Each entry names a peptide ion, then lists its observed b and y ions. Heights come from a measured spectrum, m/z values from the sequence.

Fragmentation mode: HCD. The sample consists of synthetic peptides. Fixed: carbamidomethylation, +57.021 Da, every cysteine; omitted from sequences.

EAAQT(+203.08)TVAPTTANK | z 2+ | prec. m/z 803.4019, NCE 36
147.113 2 y1
201.087 10 b2
261.156 9 y2
272.124 5 b3
332.193 7 y3
400.183 5 b4
433.241 10 y4
534.288 3 y5
631.341 100 y6
702.378 60 y7
801.446 17 y8
902.494 19 y9

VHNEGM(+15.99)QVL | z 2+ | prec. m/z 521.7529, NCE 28
132.102 14 y1
231.170 14 y2
237.135 8 b2
342.642 35 b6 2+
359.229 1 y3
406.671 59 b7 2+
456.206 15 b8 2+
480.220 6 b4
537.242 12 b5
684.277 43 b6
812.336 100 b7
911.404 18 b8

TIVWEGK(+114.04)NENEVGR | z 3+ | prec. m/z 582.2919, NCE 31
175.119 15 y1
215.139 100 b2
232.140 35 y2
314.207 12 b3
331.209 19 y3
460.251 13 y4
530.263 10 y8 2+
558.773 27 y9 2+
574.294 36 y5
623.295 23 y10 2+
703.337 24 y6
716.334 69 y11 2+
757.368 15 b12 2+
765.868 61 y12 2+
817.380 82 y7
1059.518 7 y8
1116.539 51 y9
1245.582 31 y10

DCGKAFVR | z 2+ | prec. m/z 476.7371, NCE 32
175.119 26 y1
274.187 7 y2
276.065 20 b2
310.698 5 y5 2+
333.086 4 b3
339.208 16 y6 2+
419.224 97 y7 2+
421.256 26 y3
461.181 1 b4
492.293 91 y4
532.218 4 b5
620.388 20 y5
677.409 100 y6
679.287 5 b6
778.355 3 b7
837.440 1 y7

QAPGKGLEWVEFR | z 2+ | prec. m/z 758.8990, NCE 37
175.119 54 y1
200.103 8 b2
322.187 66 y2
451.230 15 y3
550.298 15 y4
582.314 22 y9 2+
659.351 35 y11 2+
736.378 46 y5
865.420 46 y6
978.504 15 y7
1035.526 100 y8
1163.621 9 y9
1220.642 39 y10
1317.695 70 y11

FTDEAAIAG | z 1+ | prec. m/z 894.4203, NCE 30
249.123 25 b2
260.160 7 y3
364.150 30 b3
493.193 37 b4
564.230 60 b5
635.267 100 b6
748.351 13 b7
819.388 8 b8

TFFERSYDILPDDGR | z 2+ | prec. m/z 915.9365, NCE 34
175.119 10 y1
232.140 100 y2
249.123 15 b2
347.167 48 y3
396.192 4 b3
462.194 2 y4
559.247 23 y5
653.823 9 y11 2+
672.331 8 y6
681.336 6 b5
718.344 1 y12 2+
768.367 2 b6
785.415 32 y7
791.878 2 y13 2+
865.413 2 y14 2+
900.442 6 y8
931.431 1 b7
1046.458 46 b8
1063.505 5 y9
1150.537 10 y10
1159.542 9 b9
1272.626 10 b10
1484.706 14 b12
1599.733 18 b13
1656.754 1 b14

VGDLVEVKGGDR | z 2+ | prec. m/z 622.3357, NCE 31
157.097 4 b2
175.119 33 y1
272.124 58 b3
316.180 1 y6 2+
347.167 3 y3
380.701 4 y7 2+
385.208 42 b4
404.189 39 y4
430.235 14 y8 2+
484.277 11 b5
486.777 32 y9 2+
532.284 42 y5
544.291 22 y10 2+
572.801 48 y11 2+
613.319 30 b6
631.352 43 y6
712.388 5 b7
760.395 100 y7
840.483 2 b8
859.463 52 y8
972.547 6 y9
1069.552 4 b11
1087.574 5 y10
1144.596 7 y11

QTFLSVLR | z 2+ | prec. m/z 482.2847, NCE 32
175.119 19 y1
230.114 8 b2
288.203 12 y2
377.182 2 b3
387.271 16 y3
474.303 100 y4
587.388 50 y5
734.456 60 y6
835.504 11 y7

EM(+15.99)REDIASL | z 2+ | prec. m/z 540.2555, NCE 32
132.102 54 y1
219.134 100 y2
290.171 4 y3
339.132 15 b5 2+
395.674 7 b6 2+
431.192 4 b7 2+
474.708 2 b8 2+
677.256 69 b5
790.340 53 b6
803.426 4 y7
861.377 71 b7
948.409 19 b8

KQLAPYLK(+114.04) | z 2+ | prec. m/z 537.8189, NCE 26
257.161 4 b2
261.156 100 y1
370.245 12 b3
374.240 35 y2
441.282 57 b4
634.356 91 y4
701.398 30 b6
705.393 18 y5
814.482 80 b7
818.477 8 y6

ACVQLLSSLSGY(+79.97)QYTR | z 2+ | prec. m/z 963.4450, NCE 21
175.119 7 y1
232.075 10 b2
276.167 8 y2
331.143 9 b3
439.230 8 y3
459.202 14 b4
567.289 18 y4
572.286 42 b5
685.370 56 b6
772.402 21 b7
798.377 14 y13 2+
810.318 13 y5
847.911 16 y14 2+
859.434 9 b8
867.340 52 y6
954.372 100 y7
972.518 17 b9
1059.550 18 b10
1067.456 32 y8
1154.488 48 y9
1241.520 98 y10
1354.604 42 y11
1359.601 8 b12
1467.688 20 y12
1487.660 5 b13

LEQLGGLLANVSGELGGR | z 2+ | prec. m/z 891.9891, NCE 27
175.119 2 y1
232.140 7 y2
243.134 14 b2
289.162 21 y3
371.193 71 b3
402.246 17 y4
484.277 20 b4
531.289 4 y5
541.298 12 b5
588.310 23 y6
598.320 15 b6
675.342 55 y7
706.896 6 y15 2+
711.404 37 b7
770.926 28 y16 2+
774.410 22 y8
824.488 28 b8
835.447 3 y17 2+
888.453 66 y9
895.525 18 b9
959.490 100 y10
1009.568 5 b10
1072.575 83 y11
1108.636 12 b11
1185.659 16 y12
1195.668 4 b12
1242.680 33 y13
1299.702 73 y14
1381.732 2 b14
1412.786 20 y15
1494.816 2 b15
1540.844 2 y16

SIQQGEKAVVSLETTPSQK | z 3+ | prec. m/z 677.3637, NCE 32
147.113 21 y1
201.123 26 b2
275.171 9 y2
329.182 13 b3
362.203 10 y3
386.203 6 b7 2+
421.722 10 b8 2+
459.256 100 y4
560.304 24 y5
643.305 13 b6
661.352 62 y6
771.400 13 b7
790.394 73 y7
842.437 56 b8
903.478 24 y8
941.505 44 b9
942.489 12 b18 2+
990.510 63 y9
1040.573 20 b10
1089.579 26 y10
1127.605 13 b11